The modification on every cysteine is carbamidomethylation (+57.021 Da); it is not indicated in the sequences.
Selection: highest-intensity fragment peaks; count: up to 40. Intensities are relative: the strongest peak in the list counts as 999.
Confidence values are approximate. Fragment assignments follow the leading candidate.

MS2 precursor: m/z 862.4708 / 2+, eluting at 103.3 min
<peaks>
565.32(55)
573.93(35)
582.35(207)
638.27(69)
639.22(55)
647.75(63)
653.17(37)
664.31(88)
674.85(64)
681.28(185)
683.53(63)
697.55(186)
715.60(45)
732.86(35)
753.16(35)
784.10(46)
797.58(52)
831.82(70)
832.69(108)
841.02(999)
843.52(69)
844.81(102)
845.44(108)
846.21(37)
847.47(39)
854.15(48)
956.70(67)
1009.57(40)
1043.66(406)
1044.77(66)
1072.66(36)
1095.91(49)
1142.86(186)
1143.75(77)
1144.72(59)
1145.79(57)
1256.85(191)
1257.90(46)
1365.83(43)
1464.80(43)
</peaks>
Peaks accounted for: 715.60 = y7 | 843.52 = y8 +Q | 956.70 = y9 +L | 1043.66 = y10 +S | 1142.86 = y11 +V | 1256.85 = y12 +N | 797.58 = y15^2 +AEH | 582.35 = b5 | 681.28 = b6 +V | 1009.57 = b9 +SLQ | 1365.83 = b13 | 1464.80 = b14 +V | 565.32 = b5-NH3 | 664.31 = b6-NH3 | 697.55 = y7-H2O or y13^2 | 1044.77 = y10 M+1 | 1143.75 = y11 M+1 | 1257.90 = y12 M+1
Possible identities:
- [Carbamyl]-SAEHNVSLQTALAVIK: high
Calculated monoisotopic mass: 1722.9264 Da
Explained intensity: 48%
Precursor neutral mass: 1722.927 Da

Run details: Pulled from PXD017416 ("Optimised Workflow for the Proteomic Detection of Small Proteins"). This sample is of Bacillus subtilis subsp. subtilis str. 168 origin. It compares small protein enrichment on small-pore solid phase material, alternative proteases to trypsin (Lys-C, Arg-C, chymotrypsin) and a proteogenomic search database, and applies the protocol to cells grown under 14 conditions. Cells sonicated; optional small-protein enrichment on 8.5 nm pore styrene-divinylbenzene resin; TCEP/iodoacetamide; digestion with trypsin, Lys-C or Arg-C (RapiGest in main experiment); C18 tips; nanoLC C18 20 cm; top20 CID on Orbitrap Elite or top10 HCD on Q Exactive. Experimental condition: strain: 168 trp+; material: cells; extract: Lys-C digest; method: LTQ Orbitrap Elite, CID. Digestion protease: trypsin. Peptide fragmentation: CID. Fragments were measured at unit resolution, so match them within 0.5 m/z.